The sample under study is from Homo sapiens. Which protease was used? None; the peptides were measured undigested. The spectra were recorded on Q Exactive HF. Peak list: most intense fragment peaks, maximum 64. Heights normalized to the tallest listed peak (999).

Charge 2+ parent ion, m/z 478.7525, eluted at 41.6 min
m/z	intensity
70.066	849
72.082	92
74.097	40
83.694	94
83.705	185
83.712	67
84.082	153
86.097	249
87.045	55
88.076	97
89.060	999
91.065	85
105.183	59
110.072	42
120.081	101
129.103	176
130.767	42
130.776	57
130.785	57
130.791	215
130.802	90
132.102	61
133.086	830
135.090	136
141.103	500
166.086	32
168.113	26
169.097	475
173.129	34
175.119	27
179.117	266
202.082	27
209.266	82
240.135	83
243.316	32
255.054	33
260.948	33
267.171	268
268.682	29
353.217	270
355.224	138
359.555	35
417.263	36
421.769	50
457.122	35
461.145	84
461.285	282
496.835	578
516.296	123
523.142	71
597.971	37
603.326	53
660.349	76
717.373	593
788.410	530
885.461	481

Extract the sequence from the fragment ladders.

From precursor m/z 478.7525 and charge 2+, the neutral mass comes to 955.490 Da.

y ions in order from the C-terminus, measured from water plus a proton (19.018):
y1 132.102: +113.084 = L/I
y(n) 516.296: +384.194 = an unread stretch
y(n) 603.326: +87.030 = S
y(n) 660.349: +57.023 = G
y(n) 717.373: +57.024 = G
y(n) 788.410: +71.037 = A
y(n) 885.461: +97.051 = P
From the final y ion to the whole peptide (MH+): 71.04 = A

b-ion ladder, read starting at the N-terminus, from a single proton (1.007):
b2 169.097: +168.090 = a gap (could be A + P, in either order)
b3 240.135: +71.038 = A

The steps fix APAGGS<gap 384.194>L, where a mass stands for residues that they leave open. I and L are not distinguished.

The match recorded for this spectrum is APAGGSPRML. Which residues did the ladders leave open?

384.194: PRM, 384.194 by calculation
Its calculated mass is 955.491 Da, and the precursor gives 955.490.

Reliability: almost certain
Fragment matches: 70.066 immonium P, 86.097 immonium L/I, 132.102 y1, 141.103 a2, 169.097 b2, 202.082 int. GGS, 240.135 b3, 516.296 y4, 603.326 y5, 660.349 y6, 717.373 y7, 788.410 y8, 885.461 y9